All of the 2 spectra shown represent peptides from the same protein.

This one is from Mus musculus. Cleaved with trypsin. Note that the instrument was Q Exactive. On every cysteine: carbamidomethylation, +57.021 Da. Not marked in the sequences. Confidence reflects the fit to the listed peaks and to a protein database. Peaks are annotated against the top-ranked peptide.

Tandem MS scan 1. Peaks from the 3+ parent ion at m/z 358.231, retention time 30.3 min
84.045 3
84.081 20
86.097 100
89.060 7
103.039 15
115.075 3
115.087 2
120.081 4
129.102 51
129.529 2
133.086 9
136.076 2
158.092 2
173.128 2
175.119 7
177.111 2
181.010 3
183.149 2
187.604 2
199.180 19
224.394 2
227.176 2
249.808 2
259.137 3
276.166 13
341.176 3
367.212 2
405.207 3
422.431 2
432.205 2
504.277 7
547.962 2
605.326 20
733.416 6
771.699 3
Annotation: 175.12 = y1 | 276.17 = y2 | 405.21 = y3 | 504.28 = y4 | 605.33 = y5 | 733.42 = y6 | 367.21 = y6²⁺ | 227.18 = b2 | 158.09 = y1-NH3 | 259.14 = y2-NH3 | 199.18 = a2 | 84.05 = imm E-H2O | 84.08 = imm K-NH3 | 86.10 = imm L/I
Proposed peptides: {"LLIKTVETR": "firm"}

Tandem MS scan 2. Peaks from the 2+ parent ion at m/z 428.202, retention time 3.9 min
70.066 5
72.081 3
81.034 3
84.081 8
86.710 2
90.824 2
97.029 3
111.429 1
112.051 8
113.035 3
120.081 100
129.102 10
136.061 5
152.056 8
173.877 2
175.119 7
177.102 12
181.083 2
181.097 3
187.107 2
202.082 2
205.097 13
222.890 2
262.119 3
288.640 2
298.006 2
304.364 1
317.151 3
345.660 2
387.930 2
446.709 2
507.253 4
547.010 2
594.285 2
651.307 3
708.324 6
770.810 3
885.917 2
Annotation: 175.12 = y1 | 507.25 = y5 | 594.29 = y6 | 651.31 = y7 | 708.32 = y8 | 205.10 = b2 | 262.12 = b3 | 288.64 = y6-H2O²⁺ | 317.15 = y7-H2O²⁺ | 345.66 = y8-H2O²⁺ | 177.10 = a2 | 202.08 = internal GGS | 120.08 = imm F
Proposed peptides: {"FGGSGTSSR": "firm"}

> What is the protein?
Vimentin (Vim, P20152).

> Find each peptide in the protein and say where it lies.
FGGSGTSSR (15-23), LLIKTVETR (442-450).

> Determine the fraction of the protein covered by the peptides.
18 of the 466 residues, or 4%.